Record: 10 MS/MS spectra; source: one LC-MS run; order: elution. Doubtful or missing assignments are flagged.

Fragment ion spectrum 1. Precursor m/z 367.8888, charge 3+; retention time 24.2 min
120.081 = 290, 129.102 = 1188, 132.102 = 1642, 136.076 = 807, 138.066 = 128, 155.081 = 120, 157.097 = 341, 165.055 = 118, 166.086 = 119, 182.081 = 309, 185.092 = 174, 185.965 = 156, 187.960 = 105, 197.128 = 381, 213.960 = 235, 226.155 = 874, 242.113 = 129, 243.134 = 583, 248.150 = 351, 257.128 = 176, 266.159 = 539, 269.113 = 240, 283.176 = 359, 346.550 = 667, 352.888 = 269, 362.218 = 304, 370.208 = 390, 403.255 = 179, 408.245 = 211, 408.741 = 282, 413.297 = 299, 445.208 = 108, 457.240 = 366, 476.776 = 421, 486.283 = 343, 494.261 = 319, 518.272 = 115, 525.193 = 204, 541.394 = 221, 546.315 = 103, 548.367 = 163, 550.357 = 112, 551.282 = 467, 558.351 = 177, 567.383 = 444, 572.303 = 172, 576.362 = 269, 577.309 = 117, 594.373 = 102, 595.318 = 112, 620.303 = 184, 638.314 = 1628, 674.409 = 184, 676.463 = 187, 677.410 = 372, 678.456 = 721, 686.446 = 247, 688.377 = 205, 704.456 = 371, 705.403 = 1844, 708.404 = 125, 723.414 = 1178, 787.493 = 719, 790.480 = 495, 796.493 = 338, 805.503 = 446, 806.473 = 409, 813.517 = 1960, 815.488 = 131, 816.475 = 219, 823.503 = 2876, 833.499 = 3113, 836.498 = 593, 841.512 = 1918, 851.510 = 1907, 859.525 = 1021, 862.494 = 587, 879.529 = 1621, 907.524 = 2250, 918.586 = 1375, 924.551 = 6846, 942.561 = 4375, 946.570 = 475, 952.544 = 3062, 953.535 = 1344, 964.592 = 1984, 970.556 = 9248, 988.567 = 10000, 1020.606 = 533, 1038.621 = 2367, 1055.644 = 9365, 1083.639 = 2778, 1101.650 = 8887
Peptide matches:
1. HKKRKYEL 99%
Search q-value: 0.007
Species: Homo sapiens
Neutral mass: 1100.645 Da
Residues whose order the peaks leave open: none
Explained peaks: 132.10 [y1+]; 708.40 [y5+]; 836.50 [y6+]; 964.59 [y7+]; 266.16 [b2+]; 550.36 [b4+]; 678.46 [b5+]; 841.51 [b6+]; 970.56 [b7+]; 243.13 [y2-H2O+]; 248.15 [b2-H2O+]; 823.50 [b6-H2O+]; 952.54 [b7-H2O+]; 953.54 [b7-NH3+]; 476.78 [b7-H2O++]; 813.52 [a6+]; 942.56 [a7+]; 1101.65 [precursor+]; 413.30 [int(KKR)]; 541.39 [int(KKRK)]; 576.36 [int(KRKY)]; 577.31 [int(RKYE)]; 136.08 [immonium Y]

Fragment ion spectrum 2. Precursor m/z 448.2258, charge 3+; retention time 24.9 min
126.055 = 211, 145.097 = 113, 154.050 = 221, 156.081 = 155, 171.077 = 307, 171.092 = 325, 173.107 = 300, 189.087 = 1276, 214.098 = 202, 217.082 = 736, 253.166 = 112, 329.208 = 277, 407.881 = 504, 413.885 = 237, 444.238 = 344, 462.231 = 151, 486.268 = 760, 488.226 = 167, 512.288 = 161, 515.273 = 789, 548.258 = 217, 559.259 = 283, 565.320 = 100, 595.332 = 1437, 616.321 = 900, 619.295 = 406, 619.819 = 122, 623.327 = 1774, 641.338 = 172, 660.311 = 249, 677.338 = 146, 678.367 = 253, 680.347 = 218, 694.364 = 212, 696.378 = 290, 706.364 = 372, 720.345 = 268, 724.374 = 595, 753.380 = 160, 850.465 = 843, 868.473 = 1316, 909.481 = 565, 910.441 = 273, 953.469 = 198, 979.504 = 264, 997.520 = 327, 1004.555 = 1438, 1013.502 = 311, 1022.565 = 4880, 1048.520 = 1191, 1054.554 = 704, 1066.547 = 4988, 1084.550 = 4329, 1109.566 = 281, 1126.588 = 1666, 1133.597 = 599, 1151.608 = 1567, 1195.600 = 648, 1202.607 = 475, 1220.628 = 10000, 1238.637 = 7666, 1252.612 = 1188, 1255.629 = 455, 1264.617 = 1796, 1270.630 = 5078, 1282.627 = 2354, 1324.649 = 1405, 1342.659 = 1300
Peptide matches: unknown
Neutral mass: 1341.656 Da

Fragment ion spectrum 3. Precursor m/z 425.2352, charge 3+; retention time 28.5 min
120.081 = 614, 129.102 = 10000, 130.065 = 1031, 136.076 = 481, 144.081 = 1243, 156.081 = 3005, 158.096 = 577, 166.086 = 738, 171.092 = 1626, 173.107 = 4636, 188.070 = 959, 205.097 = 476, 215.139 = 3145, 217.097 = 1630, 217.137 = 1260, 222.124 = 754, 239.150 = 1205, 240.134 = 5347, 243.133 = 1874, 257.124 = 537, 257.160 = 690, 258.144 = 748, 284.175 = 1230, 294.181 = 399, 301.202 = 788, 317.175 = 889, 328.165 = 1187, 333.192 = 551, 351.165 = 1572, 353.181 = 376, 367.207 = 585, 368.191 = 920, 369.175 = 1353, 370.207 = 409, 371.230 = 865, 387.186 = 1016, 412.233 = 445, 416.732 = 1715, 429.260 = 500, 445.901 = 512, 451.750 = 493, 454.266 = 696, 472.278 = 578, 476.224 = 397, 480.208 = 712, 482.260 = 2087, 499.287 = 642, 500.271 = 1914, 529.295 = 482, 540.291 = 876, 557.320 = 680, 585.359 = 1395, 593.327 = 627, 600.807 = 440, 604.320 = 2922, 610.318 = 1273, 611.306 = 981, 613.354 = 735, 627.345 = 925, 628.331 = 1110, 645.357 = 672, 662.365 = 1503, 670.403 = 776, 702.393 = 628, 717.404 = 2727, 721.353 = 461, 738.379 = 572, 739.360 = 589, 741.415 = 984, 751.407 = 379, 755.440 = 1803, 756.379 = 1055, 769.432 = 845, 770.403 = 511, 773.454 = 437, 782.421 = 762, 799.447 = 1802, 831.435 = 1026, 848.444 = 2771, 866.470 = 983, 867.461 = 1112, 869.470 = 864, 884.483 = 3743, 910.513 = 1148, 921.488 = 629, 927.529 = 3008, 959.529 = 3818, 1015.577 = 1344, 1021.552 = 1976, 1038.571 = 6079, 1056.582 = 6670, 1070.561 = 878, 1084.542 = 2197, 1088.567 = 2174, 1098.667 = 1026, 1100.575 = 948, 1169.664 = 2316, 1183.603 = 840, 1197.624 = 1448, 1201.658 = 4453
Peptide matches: unidentified
Neutral mass: 1272.684 Da

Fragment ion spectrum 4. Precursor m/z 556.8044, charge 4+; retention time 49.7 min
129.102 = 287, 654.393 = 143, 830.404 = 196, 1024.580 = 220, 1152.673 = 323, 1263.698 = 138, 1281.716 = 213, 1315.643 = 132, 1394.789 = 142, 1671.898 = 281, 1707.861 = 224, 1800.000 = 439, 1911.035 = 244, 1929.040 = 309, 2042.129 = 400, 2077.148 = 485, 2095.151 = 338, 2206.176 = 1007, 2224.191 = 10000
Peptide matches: none found
Neutral mass: 2223.188 Da

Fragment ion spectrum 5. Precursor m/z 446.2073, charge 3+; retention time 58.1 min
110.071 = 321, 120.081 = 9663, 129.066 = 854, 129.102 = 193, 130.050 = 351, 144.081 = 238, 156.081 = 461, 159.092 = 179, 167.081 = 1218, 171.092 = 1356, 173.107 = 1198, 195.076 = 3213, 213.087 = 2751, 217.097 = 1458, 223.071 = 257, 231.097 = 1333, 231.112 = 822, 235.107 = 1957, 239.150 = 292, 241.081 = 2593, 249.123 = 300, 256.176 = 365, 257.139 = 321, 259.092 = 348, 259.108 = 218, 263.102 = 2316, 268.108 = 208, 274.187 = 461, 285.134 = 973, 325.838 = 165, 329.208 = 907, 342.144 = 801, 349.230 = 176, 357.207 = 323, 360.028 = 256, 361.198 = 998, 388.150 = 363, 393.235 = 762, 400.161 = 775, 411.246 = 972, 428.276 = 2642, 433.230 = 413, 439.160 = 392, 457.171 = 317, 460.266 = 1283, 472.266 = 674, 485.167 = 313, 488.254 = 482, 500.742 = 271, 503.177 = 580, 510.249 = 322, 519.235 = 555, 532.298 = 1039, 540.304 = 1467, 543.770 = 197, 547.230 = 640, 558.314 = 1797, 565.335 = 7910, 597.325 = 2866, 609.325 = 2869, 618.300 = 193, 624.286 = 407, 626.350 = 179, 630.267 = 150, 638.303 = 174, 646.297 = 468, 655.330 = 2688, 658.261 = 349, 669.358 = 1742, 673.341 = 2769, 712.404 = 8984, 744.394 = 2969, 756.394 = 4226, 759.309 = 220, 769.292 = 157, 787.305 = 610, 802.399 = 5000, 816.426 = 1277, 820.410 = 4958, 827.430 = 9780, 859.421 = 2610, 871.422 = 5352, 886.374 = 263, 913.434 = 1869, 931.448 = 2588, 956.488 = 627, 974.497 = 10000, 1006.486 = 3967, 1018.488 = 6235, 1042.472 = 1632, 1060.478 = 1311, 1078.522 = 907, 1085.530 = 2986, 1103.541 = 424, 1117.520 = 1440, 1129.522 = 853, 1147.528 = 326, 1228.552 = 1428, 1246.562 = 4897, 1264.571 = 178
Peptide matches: no reliable match
Neutral mass: 1335.600 Da

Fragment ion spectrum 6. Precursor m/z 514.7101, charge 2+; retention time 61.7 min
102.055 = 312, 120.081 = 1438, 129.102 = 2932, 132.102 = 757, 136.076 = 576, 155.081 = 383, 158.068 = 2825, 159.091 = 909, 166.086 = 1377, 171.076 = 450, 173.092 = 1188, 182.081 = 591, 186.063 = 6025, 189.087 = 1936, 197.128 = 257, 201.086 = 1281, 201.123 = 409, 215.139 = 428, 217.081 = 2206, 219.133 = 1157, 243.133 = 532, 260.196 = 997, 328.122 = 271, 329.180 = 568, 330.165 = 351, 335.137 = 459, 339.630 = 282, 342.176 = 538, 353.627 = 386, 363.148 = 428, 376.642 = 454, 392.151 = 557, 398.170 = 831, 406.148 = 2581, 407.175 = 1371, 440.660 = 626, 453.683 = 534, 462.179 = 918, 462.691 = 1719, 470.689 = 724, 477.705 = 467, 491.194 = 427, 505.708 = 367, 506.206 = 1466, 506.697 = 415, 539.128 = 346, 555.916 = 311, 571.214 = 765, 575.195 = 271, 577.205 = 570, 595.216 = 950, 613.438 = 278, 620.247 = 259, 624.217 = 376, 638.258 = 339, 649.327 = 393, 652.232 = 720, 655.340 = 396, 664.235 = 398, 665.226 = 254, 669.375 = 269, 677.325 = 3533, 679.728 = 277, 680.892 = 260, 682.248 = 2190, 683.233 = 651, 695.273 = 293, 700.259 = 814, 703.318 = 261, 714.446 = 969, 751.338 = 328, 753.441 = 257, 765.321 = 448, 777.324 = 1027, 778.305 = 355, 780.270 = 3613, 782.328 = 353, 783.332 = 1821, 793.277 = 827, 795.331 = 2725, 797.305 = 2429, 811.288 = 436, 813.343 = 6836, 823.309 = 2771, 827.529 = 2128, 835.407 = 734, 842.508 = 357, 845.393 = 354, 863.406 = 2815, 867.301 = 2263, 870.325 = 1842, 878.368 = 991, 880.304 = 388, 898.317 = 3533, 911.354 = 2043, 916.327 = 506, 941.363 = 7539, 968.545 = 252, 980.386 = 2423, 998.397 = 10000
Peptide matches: not identified
Neutral mass: 1027.406 Da

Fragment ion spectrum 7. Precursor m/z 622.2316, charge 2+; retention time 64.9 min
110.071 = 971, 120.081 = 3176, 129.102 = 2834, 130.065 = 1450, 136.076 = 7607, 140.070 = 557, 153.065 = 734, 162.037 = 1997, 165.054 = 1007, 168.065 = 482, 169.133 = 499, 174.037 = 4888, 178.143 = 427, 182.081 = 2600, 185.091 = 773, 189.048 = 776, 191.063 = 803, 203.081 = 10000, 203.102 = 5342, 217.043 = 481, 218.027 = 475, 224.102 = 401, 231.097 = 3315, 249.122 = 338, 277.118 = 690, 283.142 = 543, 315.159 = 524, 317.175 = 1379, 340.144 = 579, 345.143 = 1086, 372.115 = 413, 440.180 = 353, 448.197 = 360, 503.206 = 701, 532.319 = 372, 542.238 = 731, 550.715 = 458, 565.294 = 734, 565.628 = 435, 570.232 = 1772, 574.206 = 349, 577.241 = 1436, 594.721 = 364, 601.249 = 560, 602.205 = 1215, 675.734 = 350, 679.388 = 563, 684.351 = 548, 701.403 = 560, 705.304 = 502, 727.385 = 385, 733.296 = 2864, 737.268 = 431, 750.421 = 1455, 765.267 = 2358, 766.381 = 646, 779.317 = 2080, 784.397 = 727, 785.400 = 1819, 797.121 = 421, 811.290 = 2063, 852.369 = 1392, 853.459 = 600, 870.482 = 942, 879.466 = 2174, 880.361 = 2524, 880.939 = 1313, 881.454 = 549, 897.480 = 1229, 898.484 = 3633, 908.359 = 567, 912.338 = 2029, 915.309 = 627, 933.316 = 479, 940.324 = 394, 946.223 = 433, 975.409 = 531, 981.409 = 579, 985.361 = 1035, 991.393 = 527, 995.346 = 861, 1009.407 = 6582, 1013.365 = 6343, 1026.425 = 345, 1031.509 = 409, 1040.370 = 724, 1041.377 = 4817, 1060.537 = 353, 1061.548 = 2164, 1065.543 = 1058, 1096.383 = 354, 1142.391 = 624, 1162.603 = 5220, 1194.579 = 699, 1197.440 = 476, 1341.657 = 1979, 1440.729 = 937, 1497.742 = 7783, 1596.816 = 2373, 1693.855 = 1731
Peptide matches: unassigned
Neutral mass: 1242.449 Da

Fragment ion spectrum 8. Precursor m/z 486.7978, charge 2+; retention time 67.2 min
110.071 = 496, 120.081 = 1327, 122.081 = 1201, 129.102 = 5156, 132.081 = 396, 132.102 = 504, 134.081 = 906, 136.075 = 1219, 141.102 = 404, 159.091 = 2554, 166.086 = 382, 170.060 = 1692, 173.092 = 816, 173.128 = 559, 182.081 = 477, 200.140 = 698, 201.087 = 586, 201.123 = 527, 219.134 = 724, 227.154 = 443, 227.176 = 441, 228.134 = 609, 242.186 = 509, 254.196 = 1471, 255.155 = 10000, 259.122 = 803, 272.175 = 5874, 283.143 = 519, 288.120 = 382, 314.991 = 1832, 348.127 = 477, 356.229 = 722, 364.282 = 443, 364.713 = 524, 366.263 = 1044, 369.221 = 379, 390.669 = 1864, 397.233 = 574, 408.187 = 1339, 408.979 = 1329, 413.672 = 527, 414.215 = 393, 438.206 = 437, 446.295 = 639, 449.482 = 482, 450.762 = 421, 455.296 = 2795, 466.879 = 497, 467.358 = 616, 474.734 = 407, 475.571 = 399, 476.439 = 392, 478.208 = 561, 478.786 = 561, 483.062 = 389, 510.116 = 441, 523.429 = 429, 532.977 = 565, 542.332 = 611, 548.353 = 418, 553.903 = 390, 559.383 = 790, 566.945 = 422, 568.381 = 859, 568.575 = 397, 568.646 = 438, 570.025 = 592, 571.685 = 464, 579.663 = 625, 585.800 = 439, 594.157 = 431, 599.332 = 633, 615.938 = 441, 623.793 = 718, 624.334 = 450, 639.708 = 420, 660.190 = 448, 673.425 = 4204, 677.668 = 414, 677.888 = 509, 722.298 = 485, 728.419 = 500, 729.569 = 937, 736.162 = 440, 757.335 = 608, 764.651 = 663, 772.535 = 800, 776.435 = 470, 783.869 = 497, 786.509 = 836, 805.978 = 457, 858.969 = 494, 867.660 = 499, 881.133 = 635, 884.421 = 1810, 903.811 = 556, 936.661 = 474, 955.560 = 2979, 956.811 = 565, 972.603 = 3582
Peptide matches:
1. WINLKVSL 95%
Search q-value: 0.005
Species: Homo sapiens
Neutral mass: 971.581 Da
Residues whose order the peaks leave open: K5-V6
Explained peaks: 132.10 [y1+]; 219.13 [y2+]; 446.30 [y4+]; 559.38 [y5+]; 673.43 [y6+]; 786.51 [y7+]; 414.22 [b3+]; 201.12 [y2-H2O+]; 369.22 [b6-NH3++]; 272.18 [a2+]; 159.09 [immonium W]

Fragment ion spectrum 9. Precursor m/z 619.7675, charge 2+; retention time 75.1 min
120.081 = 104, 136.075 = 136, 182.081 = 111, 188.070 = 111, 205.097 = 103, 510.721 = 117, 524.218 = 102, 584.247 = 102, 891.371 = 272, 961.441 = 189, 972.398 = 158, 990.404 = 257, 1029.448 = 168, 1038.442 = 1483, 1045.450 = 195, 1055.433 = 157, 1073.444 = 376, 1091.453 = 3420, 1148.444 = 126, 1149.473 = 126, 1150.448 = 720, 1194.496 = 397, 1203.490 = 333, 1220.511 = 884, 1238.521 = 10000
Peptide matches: no peptide assigned
Neutral mass: 1237.520 Da

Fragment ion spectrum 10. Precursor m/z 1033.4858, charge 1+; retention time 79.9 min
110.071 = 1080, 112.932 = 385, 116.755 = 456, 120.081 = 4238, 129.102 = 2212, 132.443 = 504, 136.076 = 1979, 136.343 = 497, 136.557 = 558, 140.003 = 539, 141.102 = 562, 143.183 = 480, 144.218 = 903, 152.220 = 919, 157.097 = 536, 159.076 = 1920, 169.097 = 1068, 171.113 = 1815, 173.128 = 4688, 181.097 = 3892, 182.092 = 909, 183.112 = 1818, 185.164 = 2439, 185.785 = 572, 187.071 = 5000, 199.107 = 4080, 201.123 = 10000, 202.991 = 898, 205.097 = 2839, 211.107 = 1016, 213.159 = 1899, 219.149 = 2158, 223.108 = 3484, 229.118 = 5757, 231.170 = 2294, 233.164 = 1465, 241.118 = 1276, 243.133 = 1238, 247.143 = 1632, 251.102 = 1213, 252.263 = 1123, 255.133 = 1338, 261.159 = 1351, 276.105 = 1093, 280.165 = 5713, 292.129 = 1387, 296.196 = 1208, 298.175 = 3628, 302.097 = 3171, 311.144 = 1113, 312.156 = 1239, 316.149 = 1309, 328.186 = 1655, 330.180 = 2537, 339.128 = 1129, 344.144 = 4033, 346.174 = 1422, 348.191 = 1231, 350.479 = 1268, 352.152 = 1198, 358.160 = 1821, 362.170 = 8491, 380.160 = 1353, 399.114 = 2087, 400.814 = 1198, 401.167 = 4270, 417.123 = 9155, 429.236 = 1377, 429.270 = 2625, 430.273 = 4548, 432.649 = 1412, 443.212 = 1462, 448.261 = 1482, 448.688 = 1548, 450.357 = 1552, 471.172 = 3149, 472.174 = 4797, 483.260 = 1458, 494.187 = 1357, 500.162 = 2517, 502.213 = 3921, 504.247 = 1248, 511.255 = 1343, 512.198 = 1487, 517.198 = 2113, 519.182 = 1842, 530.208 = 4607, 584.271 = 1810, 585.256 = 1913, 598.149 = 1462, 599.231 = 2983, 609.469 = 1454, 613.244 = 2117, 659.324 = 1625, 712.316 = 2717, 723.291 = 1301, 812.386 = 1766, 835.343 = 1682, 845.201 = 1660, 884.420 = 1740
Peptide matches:
1. GEDDLVTVW 90%
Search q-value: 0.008
Neutral mass: 1032.479 Da
Residues whose order the peaks leave open: G1-E2, V6-V8
Explained peaks: 205.10 [y1+]; 187.07 [b2+]; 302.10 [b3+]; 417.12 [b4+]; 530.21 [b5+]; 399.11 [b4-H2O+]; 512.20 [b5-H2O+]; 712.32 [b7-H2O+]; 159.08 [a2+]; 502.21 [a5+]

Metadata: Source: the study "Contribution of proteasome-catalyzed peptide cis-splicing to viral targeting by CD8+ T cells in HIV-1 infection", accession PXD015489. The sample originates from Homo sapiens. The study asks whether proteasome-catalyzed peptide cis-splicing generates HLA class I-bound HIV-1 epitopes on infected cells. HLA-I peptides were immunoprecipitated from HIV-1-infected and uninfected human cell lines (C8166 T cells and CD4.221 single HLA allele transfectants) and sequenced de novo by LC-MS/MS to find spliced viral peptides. Cells lysed, HLA-I complexes immunoprecipitated with W6/32, peptides acid-eluted, RP-HPLC fractionated (odd/even pools without beta2-microglobulin), label-free LC-MS/MS on Orbitrap Fusion Lumos with de novo sequencing. Recorded for this sample: strain: C8166; material: T cell line cells; treatment: uninfected; extract: HLA class I-bound peptides (W6/32 immunoprecipitation). Was there a digestion step? No, the peptides were measured without protease treatment. Spectra from Orbitrap Fusion Lumos.